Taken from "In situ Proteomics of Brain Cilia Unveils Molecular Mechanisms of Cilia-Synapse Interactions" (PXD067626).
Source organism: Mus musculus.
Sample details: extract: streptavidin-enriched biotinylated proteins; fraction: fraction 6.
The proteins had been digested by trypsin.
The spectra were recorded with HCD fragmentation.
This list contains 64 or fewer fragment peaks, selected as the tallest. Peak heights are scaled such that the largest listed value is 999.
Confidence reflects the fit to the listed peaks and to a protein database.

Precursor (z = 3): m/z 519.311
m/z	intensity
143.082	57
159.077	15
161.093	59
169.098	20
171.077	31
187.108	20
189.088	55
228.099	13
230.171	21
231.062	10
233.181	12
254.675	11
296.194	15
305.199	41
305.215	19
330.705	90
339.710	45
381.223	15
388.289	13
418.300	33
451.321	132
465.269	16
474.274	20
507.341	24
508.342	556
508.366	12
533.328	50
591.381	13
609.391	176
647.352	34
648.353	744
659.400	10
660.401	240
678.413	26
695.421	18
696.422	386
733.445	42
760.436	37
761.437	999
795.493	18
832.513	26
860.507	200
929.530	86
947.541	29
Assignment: [+304.2071]-LDDLVSTGK[+304.2071] [99%]
PTMs: a TMTpro tag on the N-terminus and a TMTpro tag on K9
Calculated monoisotopic mass: 1554.9114 Da
Share of listed intensity explained: 86%
From protein: ATP-dependent RNA helicase DDX1 (Ddx1, Q91VR5)
Position in protein: 350-358
Organism: Mus musculus
Fragment annotation:
143.082	57	?
159.077	15	int(TG)
161.093	59	int(ST-CO)
169.098	20	int(VS-H2O)
171.077	31	int(ST-H2O)
187.108	20	int(VS)
189.088	55	int(ST)
228.099	13	?
230.171	21	?
231.062	10	int(DD)
233.181	12	?
254.675	11	y2(2+)
296.194	15	y3-H2O(2+)
305.199	41	y3(2+)
305.215	19	whole tag
330.705	90	?
339.710	45	y4-H2O(2+)
381.223	15	?
388.289	13	?
418.300	33	b1
451.321	132	y1
465.269	16	?
474.274	20	?
507.341	24	?
508.342	556	y2
508.366	12	?
533.328	50	b2
591.381	13	y3-H2O
609.391	176	y3
647.352	34	?
648.353	744	b3
659.400	10	?
660.401	240	?
678.413	26	y4-H2O
695.421	18	?
696.422	386	y4
733.445	42	a4
760.436	37	?
761.437	999	b4
795.493	18	y5
832.513	26	a5
860.507	200	b5
929.530	86	b6-H2O
947.541	29	b6